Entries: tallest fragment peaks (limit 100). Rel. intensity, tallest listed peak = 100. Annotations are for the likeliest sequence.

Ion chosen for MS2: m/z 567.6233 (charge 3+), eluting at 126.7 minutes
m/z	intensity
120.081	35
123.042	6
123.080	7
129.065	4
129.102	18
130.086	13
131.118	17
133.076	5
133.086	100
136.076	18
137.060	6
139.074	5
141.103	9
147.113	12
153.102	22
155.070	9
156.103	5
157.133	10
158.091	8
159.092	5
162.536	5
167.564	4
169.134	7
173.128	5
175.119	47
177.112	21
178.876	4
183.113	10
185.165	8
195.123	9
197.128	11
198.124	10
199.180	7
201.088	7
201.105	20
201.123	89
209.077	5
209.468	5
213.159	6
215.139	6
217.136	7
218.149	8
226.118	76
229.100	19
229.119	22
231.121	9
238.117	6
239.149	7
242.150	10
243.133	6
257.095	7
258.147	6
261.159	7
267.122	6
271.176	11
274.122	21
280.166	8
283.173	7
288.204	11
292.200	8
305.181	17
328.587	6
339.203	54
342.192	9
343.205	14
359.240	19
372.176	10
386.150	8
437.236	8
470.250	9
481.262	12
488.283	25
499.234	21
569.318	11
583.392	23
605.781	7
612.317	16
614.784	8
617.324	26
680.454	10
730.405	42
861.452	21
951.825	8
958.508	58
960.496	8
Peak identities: y1-NH3 = 158.091 | y1 = 175.119 | y2-NH3 = 271.176 | b2 = 274.122 | y2 = 288.204 | internal PQL = 339.203 | y3 = 359.240 | internal LEE = 372.176 | internal C(+57.02)PQ = 386.150 | y4 = 488.283 | b4 = 499.234 | b5 = 612.317 | y5 = 617.324 | y6 = 730.405 | y7 = 861.452 | y8 = 958.508
Candidate: LC(+57.02)PQLMPMLEEALR [99%]
Calculated monoisotopic mass: 1699.8460 Da; Mass error: +1.2 ppm; Matched intensity: 30%; Cleavages seen: 11 of 13; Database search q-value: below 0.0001; Protein match: Importin-4 (IPO4, Q8TEX9); Precursor neutral mass: 1699.848 Da; Residues whose order the peaks leave open: L1-C2, P3-Q4

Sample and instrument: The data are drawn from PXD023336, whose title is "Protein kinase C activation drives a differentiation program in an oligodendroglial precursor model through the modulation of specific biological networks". Organism(s): Homo sapiens. The sample: strain: MO3.13 oligodendroglial cell line; material: cells; treatment: untreated control; medium: DMEM high glucose with 10% FBS. Protein digestion was performed with trypsin. Measured on Q Exactive (HCD).